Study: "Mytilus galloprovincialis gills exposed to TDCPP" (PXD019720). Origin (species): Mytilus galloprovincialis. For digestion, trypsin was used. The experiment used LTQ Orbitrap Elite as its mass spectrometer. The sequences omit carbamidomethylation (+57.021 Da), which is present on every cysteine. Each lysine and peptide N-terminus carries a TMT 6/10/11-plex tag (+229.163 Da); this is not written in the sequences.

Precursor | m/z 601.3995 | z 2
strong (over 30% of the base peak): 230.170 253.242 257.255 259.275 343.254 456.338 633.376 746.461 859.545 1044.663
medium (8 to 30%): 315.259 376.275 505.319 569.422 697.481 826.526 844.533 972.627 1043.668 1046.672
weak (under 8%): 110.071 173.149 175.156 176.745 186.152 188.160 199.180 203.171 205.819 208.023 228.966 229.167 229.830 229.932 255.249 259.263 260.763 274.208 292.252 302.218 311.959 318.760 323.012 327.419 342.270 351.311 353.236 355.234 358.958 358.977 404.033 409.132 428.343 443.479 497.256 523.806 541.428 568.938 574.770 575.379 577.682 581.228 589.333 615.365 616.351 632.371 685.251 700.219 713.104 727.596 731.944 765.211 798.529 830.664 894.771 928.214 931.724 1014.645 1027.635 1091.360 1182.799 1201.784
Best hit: LIIGAEK
P(correct): 0.40
Lower-ranked matches: IILGAEK (confidence 0.40)
These differ only by I and L, which have the same mass.
Observed mass: 1200.784 Da
Matched peaks, assuming the first: 230.170 (cleaved tag) | 315.259 (a1) | 343.254 (b1) | 355.234 (internal IIGA) | 376.275 (y1) | 428.343 (a2) | 456.338 (b2) | 505.319 (y2) | 541.428 (a3) | 569.422 (b3) | 615.365 (y4-H2O) | 616.351 (y4-NH3) | 633.376 (y4) | 697.481 (b5) | 746.461 (y5) | 798.529 (a6) | 826.526 (b6) | 859.545 (y6) | 1201.784 (precursor)